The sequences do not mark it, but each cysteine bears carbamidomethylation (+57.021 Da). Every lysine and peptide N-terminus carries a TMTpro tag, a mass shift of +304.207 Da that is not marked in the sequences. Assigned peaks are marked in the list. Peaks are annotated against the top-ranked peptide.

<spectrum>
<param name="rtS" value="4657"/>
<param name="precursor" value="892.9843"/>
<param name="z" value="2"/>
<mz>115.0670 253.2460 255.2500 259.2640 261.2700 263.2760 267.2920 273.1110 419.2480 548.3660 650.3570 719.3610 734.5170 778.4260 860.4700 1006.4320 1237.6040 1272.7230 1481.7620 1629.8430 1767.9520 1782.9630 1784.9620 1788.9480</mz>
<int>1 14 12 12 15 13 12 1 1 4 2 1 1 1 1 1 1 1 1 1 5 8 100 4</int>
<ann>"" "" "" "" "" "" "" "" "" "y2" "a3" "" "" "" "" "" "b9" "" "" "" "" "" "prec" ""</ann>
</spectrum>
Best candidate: NCVVGSQGMPK
Chance of being right: 40%
Alternative assignments: something else 60%

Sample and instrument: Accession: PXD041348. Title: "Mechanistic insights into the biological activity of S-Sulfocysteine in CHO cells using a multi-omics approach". The biological source of the sample is Cricetulus griseus. Sample details: run type: fraction series; strain: CHO-K1 GS; material: cells; extract: tryptic peptides, high pH reversed-phase fraction; fraction: fraction 3. Digestion of the proteins employed trypsin. The peptides were measured on timsTOF Pro.